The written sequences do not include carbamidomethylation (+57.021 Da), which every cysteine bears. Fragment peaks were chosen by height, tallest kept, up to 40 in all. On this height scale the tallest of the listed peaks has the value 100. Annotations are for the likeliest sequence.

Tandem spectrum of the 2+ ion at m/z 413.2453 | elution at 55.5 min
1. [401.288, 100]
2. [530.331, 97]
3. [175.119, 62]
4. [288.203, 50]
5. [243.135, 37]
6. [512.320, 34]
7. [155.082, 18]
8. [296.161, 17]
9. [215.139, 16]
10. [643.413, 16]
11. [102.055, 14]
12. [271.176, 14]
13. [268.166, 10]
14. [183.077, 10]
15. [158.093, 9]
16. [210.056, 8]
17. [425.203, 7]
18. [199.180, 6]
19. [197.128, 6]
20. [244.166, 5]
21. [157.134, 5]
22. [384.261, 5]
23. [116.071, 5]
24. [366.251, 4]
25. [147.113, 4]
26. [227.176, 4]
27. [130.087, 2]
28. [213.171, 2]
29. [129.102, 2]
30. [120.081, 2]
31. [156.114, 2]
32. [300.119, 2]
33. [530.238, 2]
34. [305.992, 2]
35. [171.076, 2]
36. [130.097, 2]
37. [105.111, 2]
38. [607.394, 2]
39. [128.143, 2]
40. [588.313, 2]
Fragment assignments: 401.288: y3 | 530.331: y4 | 175.119: y1 | 288.203: y2 | 243.135: int(LE) | 512.320: y4-H2O | 155.082: a2 | 296.161: b3 | 215.139: int(LE-CO) | 643.413: y5 | 102.055: imm(E) | 271.176: y2-NH3 | 268.166: a3 | 183.077: b2 | 158.093: y1-NH3 | 425.203: b4 | 199.180: int(LL-CO) | 384.261: y3-NH3 | 227.176: int(LL)
Candidate peptides:
* E(-h2o)ALELLR: possible
* E(-h2o)AIEILR: possible
The sequence fits with Ile and with Leu.
Neutral mass: 824.476 Da

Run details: Taxon: Clostridioides difficile 630. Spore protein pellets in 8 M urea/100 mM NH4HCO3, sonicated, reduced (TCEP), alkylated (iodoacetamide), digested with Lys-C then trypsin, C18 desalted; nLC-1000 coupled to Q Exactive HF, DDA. Sample conditions: strain: 630; material: spores; extract: total spore proteins, urea 8 M. Digestion protease: trypsin. The instrument in this experiment was Q Exactive HF; ions were fragmented by HCD.